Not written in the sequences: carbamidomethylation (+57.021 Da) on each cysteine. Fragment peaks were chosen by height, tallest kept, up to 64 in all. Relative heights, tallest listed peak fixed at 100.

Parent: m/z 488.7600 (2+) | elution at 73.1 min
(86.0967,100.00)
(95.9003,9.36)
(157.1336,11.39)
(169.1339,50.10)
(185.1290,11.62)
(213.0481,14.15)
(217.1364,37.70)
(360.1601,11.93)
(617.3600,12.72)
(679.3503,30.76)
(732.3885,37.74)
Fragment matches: [(617.3600, "y5"), (732.3885, "y6"), (360.1601, "b3"), (217.1364, "a2"), (86.0967, "imm. L/I")]
What it could be:
1. LMDLLESR, probability 90%
Elemental formula: C41H73N11O14S | Theoretical neutral mass: 975.5059 Da | Error: -0.5 ppm | Explained intensity: 61% | Cleavages seen: 2 of 7 | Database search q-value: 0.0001 | Order taken from the database: L1-M2, L4-R8

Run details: Sample organism: Microbacterium sp. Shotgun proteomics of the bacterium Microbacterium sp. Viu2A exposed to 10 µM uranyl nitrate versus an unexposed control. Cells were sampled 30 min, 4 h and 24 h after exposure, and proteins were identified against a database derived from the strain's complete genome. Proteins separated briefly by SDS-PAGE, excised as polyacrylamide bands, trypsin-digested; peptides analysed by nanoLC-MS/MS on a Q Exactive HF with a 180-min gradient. Experimental condition: strain: Viu2A. For digestion, trypsin was used. The peptides were measured on Q Exactive HF.